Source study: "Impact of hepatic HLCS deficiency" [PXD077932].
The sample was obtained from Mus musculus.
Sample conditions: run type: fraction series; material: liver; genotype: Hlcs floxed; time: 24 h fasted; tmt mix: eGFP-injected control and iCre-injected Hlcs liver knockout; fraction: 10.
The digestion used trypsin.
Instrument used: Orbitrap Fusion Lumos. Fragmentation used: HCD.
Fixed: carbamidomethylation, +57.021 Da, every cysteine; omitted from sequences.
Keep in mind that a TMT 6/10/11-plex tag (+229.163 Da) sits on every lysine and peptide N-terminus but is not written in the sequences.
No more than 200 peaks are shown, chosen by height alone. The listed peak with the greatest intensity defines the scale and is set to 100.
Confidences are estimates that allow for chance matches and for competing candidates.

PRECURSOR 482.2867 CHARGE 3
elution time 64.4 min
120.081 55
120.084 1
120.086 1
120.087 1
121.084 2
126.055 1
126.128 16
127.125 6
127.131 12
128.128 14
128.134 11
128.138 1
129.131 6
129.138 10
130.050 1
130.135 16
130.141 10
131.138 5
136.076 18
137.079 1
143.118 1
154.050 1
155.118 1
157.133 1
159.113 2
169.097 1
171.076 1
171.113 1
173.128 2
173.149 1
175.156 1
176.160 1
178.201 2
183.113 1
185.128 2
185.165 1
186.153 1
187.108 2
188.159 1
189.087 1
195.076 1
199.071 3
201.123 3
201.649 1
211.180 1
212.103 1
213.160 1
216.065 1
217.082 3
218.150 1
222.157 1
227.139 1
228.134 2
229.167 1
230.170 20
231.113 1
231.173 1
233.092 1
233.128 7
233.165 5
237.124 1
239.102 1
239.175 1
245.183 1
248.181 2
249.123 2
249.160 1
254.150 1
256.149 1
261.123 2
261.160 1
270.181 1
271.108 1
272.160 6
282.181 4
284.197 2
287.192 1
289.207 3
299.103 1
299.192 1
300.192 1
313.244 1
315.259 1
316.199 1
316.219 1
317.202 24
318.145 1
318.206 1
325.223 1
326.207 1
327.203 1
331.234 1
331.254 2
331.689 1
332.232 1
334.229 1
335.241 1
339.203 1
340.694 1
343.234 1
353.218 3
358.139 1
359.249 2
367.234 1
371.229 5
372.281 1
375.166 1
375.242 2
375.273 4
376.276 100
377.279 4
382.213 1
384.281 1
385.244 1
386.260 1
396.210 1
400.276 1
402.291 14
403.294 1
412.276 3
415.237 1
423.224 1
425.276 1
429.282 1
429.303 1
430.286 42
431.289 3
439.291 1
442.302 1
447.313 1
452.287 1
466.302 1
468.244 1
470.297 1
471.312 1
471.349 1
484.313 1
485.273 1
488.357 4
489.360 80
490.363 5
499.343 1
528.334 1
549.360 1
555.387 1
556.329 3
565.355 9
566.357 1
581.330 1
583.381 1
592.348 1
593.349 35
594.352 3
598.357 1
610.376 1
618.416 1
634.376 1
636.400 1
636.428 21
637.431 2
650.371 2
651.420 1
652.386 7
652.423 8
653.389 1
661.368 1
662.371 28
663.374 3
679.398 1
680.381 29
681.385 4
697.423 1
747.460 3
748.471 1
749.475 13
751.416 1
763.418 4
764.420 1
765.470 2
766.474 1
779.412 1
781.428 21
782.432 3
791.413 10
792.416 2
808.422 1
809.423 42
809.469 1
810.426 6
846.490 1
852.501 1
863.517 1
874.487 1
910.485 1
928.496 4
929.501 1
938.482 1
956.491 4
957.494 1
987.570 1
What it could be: {"SIYSEFLK": "99%"}
PTMs: only the fixed ones; Calculated monoisotopic mass: 1443.8379 Da; Mass error: +0.2 ppm; Backbone bonds with an ion: 7 of 7; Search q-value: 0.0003; Source protein: 2-aminomuconic semialdehyde dehydrogenase (Aldh8a1, Q8BH00); Protein's organism: Mus musculus
Annotated peaks: 376.276 is y1, 489.360 is y2, 245.183 is y2++, 636.428 is y3, 765.470 is y4, 852.501 is y5, 317.202 is b1, 430.286 is b2, 593.349 is b3, 680.381 is b4, 809.423 is b5, 956.491 is b6, 359.249 is y1-NH3, 471.349 is y2-H2O, 618.416 is y3-H2O, 747.460 is y4-H2O, 412.276 is b2-H2O, 662.371 is b4-H2O, 791.413 is b5-H2O, 938.482 is b6-H2O, 289.207 is a1, 402.291 is a2, 565.355 is a3, 652.386 is a4, 781.428 is a5, 928.496 is a6, 189.087 is internal SE-CO, 199.071 is internal SE-H2O, 217.082 is internal SE, 233.165 is internal FL-CO, 261.160 is internal FL, 120.081 is F immonium, 136.076 is Y immonium, 230.170 is intact tag, 126.128 is reporter, 127.125 is reporter, 127.131 is reporter, 128.128 is reporter, 128.134 is reporter, 128.138 is reporter, 129.131 is reporter, 129.138 is reporter, 130.135 is reporter, 130.141 is reporter, 131.138 is reporter, 137.079 is Y immonium M+1, 231.173 is intact tag M+1, 318.206 is b1 M+1, 377.279 is y1 M+1, 403.294 is a2 M+1, 431.289 is b2 M+1, 490.363 is y2 M+1, 566.357 is a3 M+1, 594.352 is b3 M+1, 637.431 is y3 M+1, 653.389 is a4 M+1, 663.374 is b4-H2O M+1, 681.385 is b4 M+1, 766.474 is y4 M+1, 782.432 is a5 M+1, 792.416 is b5-H2O M+1, 810.426 is b5 M+1, 929.501 is a6 M+1, 957.494 is b6 M+1